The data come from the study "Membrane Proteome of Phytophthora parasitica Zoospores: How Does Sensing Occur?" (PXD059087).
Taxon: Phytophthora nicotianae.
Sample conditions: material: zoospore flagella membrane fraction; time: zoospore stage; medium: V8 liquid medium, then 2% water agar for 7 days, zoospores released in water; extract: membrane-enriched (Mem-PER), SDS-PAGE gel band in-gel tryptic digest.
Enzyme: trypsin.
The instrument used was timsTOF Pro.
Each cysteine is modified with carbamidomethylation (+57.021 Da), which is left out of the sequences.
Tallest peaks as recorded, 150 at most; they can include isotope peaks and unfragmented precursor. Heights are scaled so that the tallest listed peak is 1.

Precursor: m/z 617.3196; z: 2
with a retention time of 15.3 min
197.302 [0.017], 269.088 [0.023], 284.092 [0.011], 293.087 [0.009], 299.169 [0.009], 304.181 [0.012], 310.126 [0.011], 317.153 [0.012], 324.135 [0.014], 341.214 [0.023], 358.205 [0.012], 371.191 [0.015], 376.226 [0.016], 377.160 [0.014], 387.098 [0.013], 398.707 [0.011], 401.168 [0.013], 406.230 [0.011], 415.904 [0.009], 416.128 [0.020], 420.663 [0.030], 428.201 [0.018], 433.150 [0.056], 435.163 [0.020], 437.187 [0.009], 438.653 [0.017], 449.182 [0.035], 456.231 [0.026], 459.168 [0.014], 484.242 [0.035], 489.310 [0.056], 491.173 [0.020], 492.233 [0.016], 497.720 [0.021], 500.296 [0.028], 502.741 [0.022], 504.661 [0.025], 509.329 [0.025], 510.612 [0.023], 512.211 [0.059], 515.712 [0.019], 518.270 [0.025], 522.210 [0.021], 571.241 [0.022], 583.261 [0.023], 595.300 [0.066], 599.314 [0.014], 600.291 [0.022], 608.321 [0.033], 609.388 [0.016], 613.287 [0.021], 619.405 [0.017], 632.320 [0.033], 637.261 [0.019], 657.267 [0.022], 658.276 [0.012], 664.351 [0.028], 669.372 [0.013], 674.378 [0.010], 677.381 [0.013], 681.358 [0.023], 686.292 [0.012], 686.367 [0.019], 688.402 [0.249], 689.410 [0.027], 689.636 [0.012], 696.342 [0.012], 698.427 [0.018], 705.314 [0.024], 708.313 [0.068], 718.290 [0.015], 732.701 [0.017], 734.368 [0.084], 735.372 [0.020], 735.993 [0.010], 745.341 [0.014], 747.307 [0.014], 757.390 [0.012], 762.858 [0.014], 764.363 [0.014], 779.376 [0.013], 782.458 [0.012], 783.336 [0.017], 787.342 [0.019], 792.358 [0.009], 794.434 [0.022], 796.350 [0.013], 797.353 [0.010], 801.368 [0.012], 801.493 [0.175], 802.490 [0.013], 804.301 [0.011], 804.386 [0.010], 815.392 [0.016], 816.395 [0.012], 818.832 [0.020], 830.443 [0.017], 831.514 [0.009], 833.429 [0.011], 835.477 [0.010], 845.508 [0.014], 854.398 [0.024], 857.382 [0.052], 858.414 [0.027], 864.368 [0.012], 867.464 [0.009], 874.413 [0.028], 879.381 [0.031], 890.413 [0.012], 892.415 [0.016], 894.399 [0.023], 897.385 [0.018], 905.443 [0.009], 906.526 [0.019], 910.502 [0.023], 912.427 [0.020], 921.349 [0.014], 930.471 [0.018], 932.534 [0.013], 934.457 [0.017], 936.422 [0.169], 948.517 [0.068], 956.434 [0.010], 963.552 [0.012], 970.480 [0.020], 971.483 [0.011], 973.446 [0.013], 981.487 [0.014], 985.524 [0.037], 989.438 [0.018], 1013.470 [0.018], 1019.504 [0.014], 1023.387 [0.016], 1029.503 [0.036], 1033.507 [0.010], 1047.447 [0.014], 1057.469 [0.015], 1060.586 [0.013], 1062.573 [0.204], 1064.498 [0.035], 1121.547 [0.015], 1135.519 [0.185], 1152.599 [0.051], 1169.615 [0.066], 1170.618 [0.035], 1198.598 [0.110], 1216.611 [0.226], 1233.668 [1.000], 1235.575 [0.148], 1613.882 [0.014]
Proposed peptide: GNNM[Oxidation]LAGALATGK
Match confidence: almost certain
Competing matches: none
Elemental formula: C50H88N16O18S
Intensity explained: 20%
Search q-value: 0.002
Assignments:
y4: 376.226
y5: 489.310
y8: 688.402
y9: 801.493
y10: 948.517
y11: 1062.573
b4: 433.150
b8: 745.341
b9: 858.414
b3-NH3: 269.088
b4-NH3: 416.128
b7-NH3: 657.267
b10-NH3: 912.427
b11-NH3: 1013.470
p-H2O^2: 608.321
b7-NH3 iso1: 658.276
y8 iso1: 689.410
y9 iso1: 802.490